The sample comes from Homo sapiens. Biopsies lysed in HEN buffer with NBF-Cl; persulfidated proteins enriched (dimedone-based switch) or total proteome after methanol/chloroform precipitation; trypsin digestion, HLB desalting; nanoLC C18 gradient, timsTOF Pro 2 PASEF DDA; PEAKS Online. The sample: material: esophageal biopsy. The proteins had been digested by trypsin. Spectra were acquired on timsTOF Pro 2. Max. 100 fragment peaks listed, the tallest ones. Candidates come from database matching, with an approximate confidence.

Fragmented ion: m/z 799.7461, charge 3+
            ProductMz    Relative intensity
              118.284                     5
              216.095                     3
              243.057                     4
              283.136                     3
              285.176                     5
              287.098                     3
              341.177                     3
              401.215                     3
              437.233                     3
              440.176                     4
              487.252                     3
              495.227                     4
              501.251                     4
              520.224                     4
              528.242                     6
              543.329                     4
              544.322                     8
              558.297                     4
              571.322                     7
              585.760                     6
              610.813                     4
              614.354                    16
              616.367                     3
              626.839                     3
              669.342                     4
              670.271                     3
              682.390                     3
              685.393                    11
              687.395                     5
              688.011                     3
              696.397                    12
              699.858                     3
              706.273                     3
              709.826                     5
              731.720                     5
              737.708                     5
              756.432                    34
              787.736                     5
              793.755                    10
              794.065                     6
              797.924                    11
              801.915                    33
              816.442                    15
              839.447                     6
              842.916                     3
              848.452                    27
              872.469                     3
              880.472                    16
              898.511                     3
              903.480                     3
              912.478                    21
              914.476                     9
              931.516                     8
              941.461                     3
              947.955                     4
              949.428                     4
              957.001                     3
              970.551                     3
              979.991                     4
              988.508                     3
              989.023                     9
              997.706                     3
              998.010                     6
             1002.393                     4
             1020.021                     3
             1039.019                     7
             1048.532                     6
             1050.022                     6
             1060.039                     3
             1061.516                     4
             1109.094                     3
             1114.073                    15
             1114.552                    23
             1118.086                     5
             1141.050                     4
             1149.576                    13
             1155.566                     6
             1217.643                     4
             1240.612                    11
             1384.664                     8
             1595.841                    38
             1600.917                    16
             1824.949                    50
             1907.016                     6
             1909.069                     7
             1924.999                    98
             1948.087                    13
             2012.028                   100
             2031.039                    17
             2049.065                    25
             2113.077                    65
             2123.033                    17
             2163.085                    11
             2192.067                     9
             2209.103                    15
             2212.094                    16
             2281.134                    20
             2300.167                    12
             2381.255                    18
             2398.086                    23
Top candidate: VANTSTQTM[Oxidation]GPRPAAAAAAATPAVR
Probability: 99%
Modifications: oxidation on M9; Elemental formula: C99H169N33O34S; Backbone bonds with an ion: 13 of 24; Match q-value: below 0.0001; Source protein: Polyadenylate-binding protein 1 (PABPC1, P11940); Protein's organism: Homo sapiens; Neutral mass: 2396.216 Da
Peak identities:
216.095 internal NT
543.329 y5+
614.354 y6+
685.393 y7+
687.395 y15-NH3++
756.432 y8+
793.755 prec-H2O+++
794.065 prec-NH3+++
797.924 y17++
839.447 y18-H2O++
848.452 y18++
898.511 y10+
903.480 y19-H2O++
912.478 y19++
998.010 y21-NH3++
1048.532 y22-NH3++
1114.073 y23++
1141.050 y24-NH3++
1149.576 y24++
1907.016 y20-H2O+
1924.999 y20+
2012.028 y21+
2049.065 y22-CH4SO+
2113.077 y22+
2209.103 y23-H2O+
2281.134 y24-NH3+